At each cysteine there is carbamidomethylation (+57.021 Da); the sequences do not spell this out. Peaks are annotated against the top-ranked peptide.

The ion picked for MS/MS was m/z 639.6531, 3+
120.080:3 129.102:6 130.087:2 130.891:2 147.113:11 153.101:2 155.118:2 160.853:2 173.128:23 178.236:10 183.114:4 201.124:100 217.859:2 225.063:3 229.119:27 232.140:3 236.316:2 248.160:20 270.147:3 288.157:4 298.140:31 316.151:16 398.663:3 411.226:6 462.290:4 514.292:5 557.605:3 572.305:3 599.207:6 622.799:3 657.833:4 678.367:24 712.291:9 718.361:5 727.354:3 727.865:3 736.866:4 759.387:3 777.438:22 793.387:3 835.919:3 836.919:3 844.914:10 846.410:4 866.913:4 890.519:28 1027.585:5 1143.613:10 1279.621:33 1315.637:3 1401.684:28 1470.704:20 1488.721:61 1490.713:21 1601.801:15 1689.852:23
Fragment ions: y1 +K at 147.11; y2 +T at 248.16; y4 +TI at 462.29; y6 +SE at 678.37; y7 +V at 777.44; y8 +L at 890.52; y9 +H at 1027.59; y9²⁺ at 514.29; y12²⁺ +GDN[Deamidated] at 657.83; y13 +S at 1401.68; y14 +S at 1488.72; y15 +L at 1601.80; y16²⁺ +S at 844.91; b2 +DL at 229.12; b3 +S at 316.15; y1-H2O at 129.10; y1-NH3 at 130.09; y14-H2O at 1470.70; y16-H2O²⁺ at 835.92; b3-H2O at 298.14; b4-H2O at 411.23; a2 at 201.12; a3 at 288.16
Peptide: DLSLSSGDN[Deamidated]HLVSETITK
Posterior probability: 0.95
Modifications: deamidation on N9; Molecular formula: C80H133N21O33; Theoretical neutral mass: 1915.9375 Da; Mass error: +0.0 ppm; Bonds covered: 12 of 17; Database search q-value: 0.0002; Taxon: Trichoplusia ni; Precursor neutral mass: 1915.937 Da; Order not shown by the fragments: D1-L2, G7-N9, S13-E14, T15-I16

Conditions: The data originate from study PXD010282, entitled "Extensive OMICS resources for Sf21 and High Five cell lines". The study covers Spodoptera frugiperda and Trichoplusia ni. Experimental condition: strain: High Five; material: cells; extract: tryptic peptides, high pH reversed-phase prefractionated; method: MaxQuant Andromeda peak list, HCD FTMS. Cleaved with trypsin. Charge deconvolution was applied to those fragments whose charge was readable.